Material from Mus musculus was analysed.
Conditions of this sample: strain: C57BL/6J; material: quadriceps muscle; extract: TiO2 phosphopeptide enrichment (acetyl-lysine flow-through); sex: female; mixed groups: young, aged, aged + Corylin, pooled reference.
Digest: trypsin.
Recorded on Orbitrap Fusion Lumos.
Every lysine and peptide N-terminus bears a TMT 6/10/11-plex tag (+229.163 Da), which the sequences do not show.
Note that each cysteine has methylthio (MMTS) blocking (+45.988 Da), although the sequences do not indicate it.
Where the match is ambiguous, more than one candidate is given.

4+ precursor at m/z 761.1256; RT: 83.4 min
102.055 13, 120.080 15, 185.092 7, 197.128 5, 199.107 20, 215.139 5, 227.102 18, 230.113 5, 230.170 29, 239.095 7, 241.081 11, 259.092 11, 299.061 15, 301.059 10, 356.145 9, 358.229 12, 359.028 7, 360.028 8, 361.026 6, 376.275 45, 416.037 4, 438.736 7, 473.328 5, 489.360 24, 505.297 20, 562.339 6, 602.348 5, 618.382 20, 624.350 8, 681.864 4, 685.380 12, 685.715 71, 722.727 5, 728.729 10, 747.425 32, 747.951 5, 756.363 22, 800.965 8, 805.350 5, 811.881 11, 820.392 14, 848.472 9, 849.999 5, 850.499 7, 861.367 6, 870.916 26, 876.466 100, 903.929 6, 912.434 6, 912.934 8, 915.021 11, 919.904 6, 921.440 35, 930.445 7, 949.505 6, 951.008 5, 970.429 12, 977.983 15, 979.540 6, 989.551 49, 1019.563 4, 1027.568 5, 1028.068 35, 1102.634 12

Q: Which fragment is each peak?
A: 376.275 (y1), 489.360 (y2), 805.350 (y10^2), 919.904 (y12^2), 970.429 (y13^2), 358.229 (b1), 505.297 (b2), 618.382 (b3), 747.425 (b4), 876.466 (b5), 989.551 (b6), 1102.634 (b7), 624.350 (y8-H3PO4^2), 681.864 (y9-H3PO4^2), 756.363 (y10-H3PO4^2), 820.392 (y11-H3PO4^2), 870.916 (y12-H3PO4^2), 921.440 (y13-H3PO4^2), 977.983 (y14-H3PO4^2), 848.472 (a5), 197.128 (int LT-H2O), 215.139 (int LT), 230.113 (int TQ), 241.081 (int EE-H2O), 259.092 (int EE), 102.055 (imm. E), 120.080 (imm. F), 230.170 (tag ion)

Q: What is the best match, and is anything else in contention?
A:
  QFLEELLTTQCDRFS[+79.9663]QEEIK (confident)

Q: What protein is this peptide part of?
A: Myosin regulatory light chain 11 (Myl11, P97457), residues 118 to 137; number of other genes with the same peptide: 1.

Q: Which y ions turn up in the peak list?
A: y1, y2, y10, y12 and y13.